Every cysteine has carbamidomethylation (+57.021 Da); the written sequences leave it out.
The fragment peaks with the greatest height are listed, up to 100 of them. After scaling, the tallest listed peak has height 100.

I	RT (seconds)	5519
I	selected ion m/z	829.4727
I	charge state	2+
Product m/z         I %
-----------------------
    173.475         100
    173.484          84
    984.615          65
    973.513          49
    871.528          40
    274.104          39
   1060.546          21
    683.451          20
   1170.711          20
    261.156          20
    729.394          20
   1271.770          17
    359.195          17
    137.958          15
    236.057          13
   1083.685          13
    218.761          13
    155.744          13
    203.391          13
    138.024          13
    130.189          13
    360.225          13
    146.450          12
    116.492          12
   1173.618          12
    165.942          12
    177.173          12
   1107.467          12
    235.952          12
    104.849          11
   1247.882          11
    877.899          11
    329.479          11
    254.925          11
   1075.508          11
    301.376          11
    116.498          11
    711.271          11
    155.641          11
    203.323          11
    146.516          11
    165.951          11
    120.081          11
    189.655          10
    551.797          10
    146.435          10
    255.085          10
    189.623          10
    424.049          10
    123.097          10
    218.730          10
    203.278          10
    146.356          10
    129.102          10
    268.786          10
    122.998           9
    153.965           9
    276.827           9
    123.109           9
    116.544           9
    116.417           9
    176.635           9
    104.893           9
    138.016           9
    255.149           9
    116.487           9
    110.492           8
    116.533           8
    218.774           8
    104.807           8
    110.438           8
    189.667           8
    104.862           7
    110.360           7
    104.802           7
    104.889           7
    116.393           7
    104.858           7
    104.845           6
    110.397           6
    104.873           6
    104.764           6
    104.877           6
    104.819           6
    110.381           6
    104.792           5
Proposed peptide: SEGLTSVLSTPLIVGGK
Confidence in the match: secure, 99%
Other candidates: -
PTMs: none
Mass error: +0.6 ppm
Intensity explained: 22%
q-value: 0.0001
Taxon: Nitratidesulfovibrio vulgaris
Precursor neutral mass: 1656.931 Da
Residues the ladder does not order: S1-G3, S9-T10, P11-I13, G15-K17
Assigned peaks: [(984.615, "y_10"), (871.528, "y_9"), (274.104, "b_3"), (683.451, "y_7"), (1170.711, "y_12"), (261.156, "y_3"), (1271.770, "y_13"), (359.195, "internal GLTS"), (1083.685, "y_11"), (360.225, "y_4"), (129.102, "y_1-H2O")]

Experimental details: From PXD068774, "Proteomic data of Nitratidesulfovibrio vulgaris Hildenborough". Sample organism: Nitratidesulfovibrio vulgaris str. Hildenborough. Recorded for this sample: strain: Hildenborough DSM 644; material: whole cell pellet; treatment: no sulfamethoxazole; dose: 0 µM; medium: hydrogen, acetate, sulfate; time: day 31, late stationary phase; extract: tryptic digest of crude extract. The digestion used trypsin. MS2 spectra: HCD, acquired on Orbitrap Fusion.